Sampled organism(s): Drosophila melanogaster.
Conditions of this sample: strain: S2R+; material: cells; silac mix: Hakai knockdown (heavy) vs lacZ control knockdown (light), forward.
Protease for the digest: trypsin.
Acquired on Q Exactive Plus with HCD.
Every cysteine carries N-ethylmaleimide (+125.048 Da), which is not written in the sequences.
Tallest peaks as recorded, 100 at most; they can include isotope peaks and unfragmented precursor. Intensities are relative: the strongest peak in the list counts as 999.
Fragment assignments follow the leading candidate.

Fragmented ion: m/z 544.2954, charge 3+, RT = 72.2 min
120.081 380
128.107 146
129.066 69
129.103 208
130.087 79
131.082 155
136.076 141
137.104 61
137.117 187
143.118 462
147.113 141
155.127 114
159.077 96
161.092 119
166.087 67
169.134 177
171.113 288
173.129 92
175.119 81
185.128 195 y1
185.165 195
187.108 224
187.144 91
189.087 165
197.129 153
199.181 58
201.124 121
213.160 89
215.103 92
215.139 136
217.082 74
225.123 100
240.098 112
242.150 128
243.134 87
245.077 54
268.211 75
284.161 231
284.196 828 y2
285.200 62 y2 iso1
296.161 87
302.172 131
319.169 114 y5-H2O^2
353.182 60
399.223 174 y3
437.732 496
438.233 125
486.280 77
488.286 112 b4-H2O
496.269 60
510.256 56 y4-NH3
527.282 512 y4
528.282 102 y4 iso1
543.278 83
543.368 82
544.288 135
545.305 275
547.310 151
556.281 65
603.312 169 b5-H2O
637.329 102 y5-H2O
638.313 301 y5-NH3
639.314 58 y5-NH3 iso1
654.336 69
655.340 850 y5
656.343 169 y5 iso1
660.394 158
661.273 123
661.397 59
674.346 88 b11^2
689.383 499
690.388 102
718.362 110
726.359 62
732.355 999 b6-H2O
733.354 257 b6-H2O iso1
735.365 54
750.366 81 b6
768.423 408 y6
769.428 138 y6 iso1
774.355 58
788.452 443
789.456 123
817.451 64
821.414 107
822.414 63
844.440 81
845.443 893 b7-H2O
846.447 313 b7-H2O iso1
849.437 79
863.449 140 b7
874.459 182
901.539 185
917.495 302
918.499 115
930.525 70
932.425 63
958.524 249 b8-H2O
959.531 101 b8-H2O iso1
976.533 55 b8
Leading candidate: EPLR(+10)DEILQQDVR(+10)
How sure: 99%
Could also be: nothing close
Calculated monoisotopic mass: 1629.8589 Da
Explained intensity: 42%
Cleavages seen: 7 of 12
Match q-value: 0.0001
Protein: RE73310p (CG30493;CG30496;l(2)08492, Q7JRC9)
Protein positions: 191-203
Taxon: Drosophila melanogaster
Order not fixed by the main ion series: E1-E6